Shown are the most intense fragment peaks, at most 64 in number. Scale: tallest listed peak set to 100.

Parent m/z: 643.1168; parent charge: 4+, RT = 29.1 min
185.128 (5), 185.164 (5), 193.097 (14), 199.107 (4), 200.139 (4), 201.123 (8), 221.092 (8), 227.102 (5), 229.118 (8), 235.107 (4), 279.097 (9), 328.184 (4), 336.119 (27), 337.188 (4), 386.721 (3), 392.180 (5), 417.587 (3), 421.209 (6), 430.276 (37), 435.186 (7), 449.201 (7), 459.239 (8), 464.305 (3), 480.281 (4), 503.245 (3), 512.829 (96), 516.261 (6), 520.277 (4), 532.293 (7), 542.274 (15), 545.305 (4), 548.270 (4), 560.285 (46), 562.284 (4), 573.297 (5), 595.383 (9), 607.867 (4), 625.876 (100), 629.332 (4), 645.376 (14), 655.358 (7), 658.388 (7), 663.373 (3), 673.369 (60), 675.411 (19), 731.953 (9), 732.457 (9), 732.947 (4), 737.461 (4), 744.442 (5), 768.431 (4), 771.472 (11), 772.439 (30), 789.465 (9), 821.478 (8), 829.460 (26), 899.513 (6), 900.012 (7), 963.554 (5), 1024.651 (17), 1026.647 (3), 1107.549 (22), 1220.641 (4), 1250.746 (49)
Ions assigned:
430.276: y4
545.305: y5
658.388: y6
771.472: y7
464.305: y8^2+
1024.651: y9
512.829: y9^2+
1250.746: y11
625.876: y11^2+
417.587: y11^3+
675.411: y12^2+
731.953: y13^2+
789.465: y14^2+
899.513: y16^2+
459.239: b4
560.285: b5
673.369: b6
337.188: b6^2+
772.439: b7
386.721: b7^2+
829.460: b8
1107.549: b10
1220.641: b11
542.274: b5-H2O
655.358: b6-H2O
328.184: b6-H2O^2+
532.293: a5
645.376: a6
744.442: a7
185.128: int(AL)
193.097: int(GY-CO)
199.107: int(PE-CO)
201.123: int(DL-CO)
221.092: int(GY)
227.102: int(PE)
229.118: int(DL)
279.097: int(YD)
336.119: int(GYD)
392.180: int(YDL)
435.186: int(VGYD)
449.201: int(GYDL)
480.281: int(PEPK[Dimethyl])
595.383: int(PK[Dimethyl]IID)
732.457: y13^2+ iso1
900.012: y16^2+ iso1
What it could be:
- K[Dimethyl]GMNTLVGYDLVPEPK[Dimethyl]IIDAALR	85%
- something unlisted	15%
Modified residues: dimethylation on K1 and dimethylation on K16 | Elemental formula: C117H197N29O33S | Mass error: +1.2 ppm | Matched intensity: 90% | From protein: Cytochrome c oxidase subunit 5A, mitochondrial (Cox5a, P12787) | Position in protein: 68-90 | Taxon: Mus musculus | Neutral mass: 2568.438 Da | Order not shown by the fragments: K1-N4, P13-E14, A20-R23

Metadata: The sample comes from Mus musculus. Sample details: strain: C57BL/6; material: liver; health: healthy adult male; extract: tryptic and Lys-C peptides; mix: light and heavy dimethyl-labelled liver digest 1:1. Proteins were proteolysed with trypsin. Instrument used: Q Exactive.